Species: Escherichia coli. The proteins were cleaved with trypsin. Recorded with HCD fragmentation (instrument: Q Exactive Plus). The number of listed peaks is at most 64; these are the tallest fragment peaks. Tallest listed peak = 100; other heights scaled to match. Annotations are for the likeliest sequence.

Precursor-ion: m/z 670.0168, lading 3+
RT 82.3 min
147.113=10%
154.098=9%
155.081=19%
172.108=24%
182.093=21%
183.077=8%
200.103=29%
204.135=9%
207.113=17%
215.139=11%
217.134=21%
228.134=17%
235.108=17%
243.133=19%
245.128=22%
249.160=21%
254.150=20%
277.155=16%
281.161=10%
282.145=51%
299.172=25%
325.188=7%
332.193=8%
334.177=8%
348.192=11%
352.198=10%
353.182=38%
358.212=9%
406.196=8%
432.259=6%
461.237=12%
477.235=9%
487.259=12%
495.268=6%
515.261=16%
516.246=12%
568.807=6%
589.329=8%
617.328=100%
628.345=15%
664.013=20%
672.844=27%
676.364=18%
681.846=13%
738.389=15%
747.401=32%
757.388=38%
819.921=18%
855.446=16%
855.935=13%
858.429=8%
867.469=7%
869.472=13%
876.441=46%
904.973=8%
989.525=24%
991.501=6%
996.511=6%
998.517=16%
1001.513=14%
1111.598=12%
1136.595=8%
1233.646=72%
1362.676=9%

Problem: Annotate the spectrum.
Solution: 147.11 y1 +K; 204.14 y2 +G; 332.19 y3 +Q; 461.24 y4 +E; 589.33 y5 +K; 676.36 y6 +S; 747.40 y7 +A; 876.44 y8 +E; 989.53 y9 +I; 495.27 y9++; 1136.60 y10 +F; 568.81 y10++; 1233.65 y11 +P; 617.33 y11++; 1362.68 y12 +E; 681.85 y12++; 738.39 y13++ +L; 819.92 y14++ +Y; 855.45 y15++ +A; 904.97 y16++ +V; 200.10 b2 +QA; 299.17 b3 +V; 858.43 y8-H2O; 672.84 y12-H2O++; 182.09 b2-H2O; 183.08 b2-NH3; 281.16 b3-H2O; 282.15 b3-NH3; 352.20 b4-H2O; 353.18 b4-NH3; 515.26 b5-H2O; 516.25 b5-NH3; 628.35 b6-H2O; 757.39 b7-H2O; 1001.51 b9-H2O; 172.11 a2; 664.01 precursor-H2O+++; 207.11 internal AY-CO; 215.14 internal LE-CO; 217.13 internal PF-CO; 235.11 internal AY; 243.13 internal LE; 245.13 internal PF; 249.16 internal YL-CO; 277.16 internal YL; 334.18 internal VAY; 348.19 internal AYL; 358.21 internal PFI; 406.20 internal YLE; 477.24 internal AYLE

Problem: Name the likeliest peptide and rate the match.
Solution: {"QAVAYLEPFIEASKEQGK": "99%"}

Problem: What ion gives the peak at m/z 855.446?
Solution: It is y15++ at m/z 855.446: the last 15 residues (AYLEPFIEASKEQGK), charge 2+.

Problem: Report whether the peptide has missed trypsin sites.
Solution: It contains 1, located after K14.

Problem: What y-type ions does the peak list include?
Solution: y1, y2, y3, y4, y5, y6, y7, y8, y9, y10, y11, y12, y13, y14, y15 and y16.